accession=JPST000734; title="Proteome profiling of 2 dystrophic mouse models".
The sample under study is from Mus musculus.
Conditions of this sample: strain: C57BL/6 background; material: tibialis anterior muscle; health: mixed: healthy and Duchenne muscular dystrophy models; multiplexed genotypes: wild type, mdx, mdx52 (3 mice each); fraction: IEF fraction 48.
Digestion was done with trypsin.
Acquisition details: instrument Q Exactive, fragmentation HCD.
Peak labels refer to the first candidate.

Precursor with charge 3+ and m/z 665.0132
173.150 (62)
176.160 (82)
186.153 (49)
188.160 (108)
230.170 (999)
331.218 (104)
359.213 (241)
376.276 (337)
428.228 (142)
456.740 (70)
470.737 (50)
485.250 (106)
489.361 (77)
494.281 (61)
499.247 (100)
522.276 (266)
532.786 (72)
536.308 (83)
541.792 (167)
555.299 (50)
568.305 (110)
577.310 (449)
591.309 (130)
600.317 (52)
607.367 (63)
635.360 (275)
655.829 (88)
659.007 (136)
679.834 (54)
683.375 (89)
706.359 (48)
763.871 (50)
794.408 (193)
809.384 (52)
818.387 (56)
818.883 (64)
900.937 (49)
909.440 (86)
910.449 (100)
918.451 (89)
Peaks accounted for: 376.276 y1 +K(+229.16), 536.308 y2 +C(+57.02), 683.375 y3 +F, 679.834 y10^2, 359.213 b1 +(+229.16)-E, 522.276 b2 +Y, 635.360 b3 +L, 331.218 a1, 494.281 a2, 607.367 a3, 659.007 precursor-18^3, 230.170 intact tag
Top hit: (+229.16)-EYLPIGGLAEFC(+57.02)K(+229.16) with a calcium ion in place of two protons (+37.947 Da); the site is not settled 90%
Protein match: Aspartate aminotransferase, mitochondrial (Got2, P05202) | Protein positions: 95-107 | Organism: Mus musculus | Neutral mass: 1992.018 Da